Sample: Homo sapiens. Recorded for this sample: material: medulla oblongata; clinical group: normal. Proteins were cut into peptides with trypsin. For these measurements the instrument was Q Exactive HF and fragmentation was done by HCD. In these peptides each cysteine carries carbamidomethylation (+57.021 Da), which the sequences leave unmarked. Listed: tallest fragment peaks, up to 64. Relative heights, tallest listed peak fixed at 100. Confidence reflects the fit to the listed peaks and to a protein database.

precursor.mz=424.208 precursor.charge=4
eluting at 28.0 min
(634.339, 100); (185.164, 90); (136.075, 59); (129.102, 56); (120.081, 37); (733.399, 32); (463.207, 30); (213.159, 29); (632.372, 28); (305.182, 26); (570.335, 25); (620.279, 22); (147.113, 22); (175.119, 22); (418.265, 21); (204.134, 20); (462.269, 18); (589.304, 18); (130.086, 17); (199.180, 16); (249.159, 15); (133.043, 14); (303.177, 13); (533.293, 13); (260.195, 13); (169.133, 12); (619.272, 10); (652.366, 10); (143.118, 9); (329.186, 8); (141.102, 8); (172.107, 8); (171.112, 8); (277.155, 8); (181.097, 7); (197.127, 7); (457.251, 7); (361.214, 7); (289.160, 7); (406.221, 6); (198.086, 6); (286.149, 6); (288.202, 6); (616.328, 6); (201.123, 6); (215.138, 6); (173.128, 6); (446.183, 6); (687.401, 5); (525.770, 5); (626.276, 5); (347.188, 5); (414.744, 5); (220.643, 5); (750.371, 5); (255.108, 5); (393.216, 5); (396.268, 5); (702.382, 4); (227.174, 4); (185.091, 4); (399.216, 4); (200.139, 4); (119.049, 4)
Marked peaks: imm. F (120.081), imm. C(cam) (133.043), imm. Y (136.075), y1 (175.119), y2-NH3 (286.149), y2 (303.177), y3-NH3 (446.183), y3 (463.207), b9-H2O²⁺ (525.770), y4 (626.276), b6 (702.382)
Rank 1: KISPFEHQTYCQR [0.90]
Modifications: only the fixed ones | Intensity explained: 20%